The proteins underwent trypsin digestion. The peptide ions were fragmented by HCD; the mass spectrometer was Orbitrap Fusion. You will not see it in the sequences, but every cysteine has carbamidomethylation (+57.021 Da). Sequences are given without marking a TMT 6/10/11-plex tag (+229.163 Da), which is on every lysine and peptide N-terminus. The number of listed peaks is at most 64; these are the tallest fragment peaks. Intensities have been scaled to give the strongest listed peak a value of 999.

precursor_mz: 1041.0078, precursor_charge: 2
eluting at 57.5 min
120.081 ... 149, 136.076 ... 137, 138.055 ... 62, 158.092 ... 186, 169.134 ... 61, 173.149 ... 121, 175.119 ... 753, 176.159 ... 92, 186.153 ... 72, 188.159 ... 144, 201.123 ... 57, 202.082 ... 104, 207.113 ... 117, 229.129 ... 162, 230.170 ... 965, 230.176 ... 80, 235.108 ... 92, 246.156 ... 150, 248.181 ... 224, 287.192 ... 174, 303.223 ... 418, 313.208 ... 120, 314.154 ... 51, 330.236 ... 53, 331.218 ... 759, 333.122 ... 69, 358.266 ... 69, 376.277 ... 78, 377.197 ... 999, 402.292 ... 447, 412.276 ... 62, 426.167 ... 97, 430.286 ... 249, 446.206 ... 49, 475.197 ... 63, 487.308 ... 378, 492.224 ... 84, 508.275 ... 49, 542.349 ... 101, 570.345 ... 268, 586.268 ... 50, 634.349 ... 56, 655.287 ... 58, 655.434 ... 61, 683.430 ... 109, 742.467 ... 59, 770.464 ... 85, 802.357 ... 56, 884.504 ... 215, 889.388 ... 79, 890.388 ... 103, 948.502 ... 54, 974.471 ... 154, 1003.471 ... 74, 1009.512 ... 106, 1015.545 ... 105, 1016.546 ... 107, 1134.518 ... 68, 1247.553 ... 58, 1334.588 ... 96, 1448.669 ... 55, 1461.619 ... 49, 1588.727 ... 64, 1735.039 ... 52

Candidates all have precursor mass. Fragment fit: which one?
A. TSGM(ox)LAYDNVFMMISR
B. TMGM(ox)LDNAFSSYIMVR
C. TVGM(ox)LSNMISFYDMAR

Answer: C
Series b and y, matched ions: 2 for A, 2 for B and 14 for C.

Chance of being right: 0.99
Peak labels: 377.197 = y3; 230.170 = tag ion; 331.218 = b1; 175.119 = y1; 402.292 = a2; 303.223 = a1; 487.308 = b3; 570.345 = b4-CH4SO; 430.286 = b2; 884.504 = b7-CH4SO; 158.092 = y1-NH3; 229.129 = y2-NH3; 246.156 = y2; 120.081 = imm(F); 136.076 = imm(Y); 207.113 = internal SF-CO; 683.430 = b5-CH4SO; 1016.546 = b8-CH4SO M+1; 1015.545 = b8-CH4SO; 202.082 = internal SN; 426.167 = internal FYD; 1334.588 = y11; 235.108 = internal SF; 770.464 = b6-CH4SO; 492.224 = y4; 889.388 = y7; 333.122 = internal SNM; 475.197 = y4-NH3; 412.276 = b2-H2O; 1247.553 = y10; 655.287 = y5; 201.123 = internal LS; 802.357 = y6; 634.349 = b4; 948.502 = b7; 446.206 = internal LSNM